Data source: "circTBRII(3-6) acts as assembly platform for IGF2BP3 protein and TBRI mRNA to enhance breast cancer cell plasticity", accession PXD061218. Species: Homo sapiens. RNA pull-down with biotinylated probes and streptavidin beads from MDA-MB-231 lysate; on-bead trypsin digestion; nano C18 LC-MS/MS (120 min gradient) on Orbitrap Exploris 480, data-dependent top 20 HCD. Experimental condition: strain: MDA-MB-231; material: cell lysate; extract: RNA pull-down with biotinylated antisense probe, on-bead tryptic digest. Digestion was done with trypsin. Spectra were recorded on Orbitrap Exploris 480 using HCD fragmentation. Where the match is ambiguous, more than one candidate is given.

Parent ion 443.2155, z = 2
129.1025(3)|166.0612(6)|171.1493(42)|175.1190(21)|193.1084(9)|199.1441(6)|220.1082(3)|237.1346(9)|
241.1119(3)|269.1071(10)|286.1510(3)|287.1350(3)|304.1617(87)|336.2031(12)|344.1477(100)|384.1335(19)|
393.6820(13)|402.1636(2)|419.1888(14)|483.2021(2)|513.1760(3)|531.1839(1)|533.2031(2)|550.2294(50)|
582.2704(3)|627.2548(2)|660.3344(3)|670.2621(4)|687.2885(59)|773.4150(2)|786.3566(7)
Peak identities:
y5^2	344.1477
y2	304.1617
y5	687.2885
y4	550.2294
a2	171.1493
y1	175.1190
int(HMD)	384.1335
y3	419.1888
y6^2	393.6820
b3	336.2031
int(HM)	269.1071
int(VH)	237.1346
y6	786.3566
b2	199.1441
y5-17	670.2621
b5	582.2704
y2-17	287.1350
y2-18	286.1510
int(HM-28)	241.1119
int(HMDE)	513.1760
int(VHMD)	483.2021
y4-17	533.2031
y3-17	402.1636
Match: VVHMDER
Reliability: very high
Calculated mass: 884.4174 Da
Cleavages seen: 6 of 6
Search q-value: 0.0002
Source protein: ATP-dependent DNA/RNA helicase DHX36 (DHX36, Q9H2U1)
Observed mass: 884.416 Da
Specificity: one end was not made by the enzyme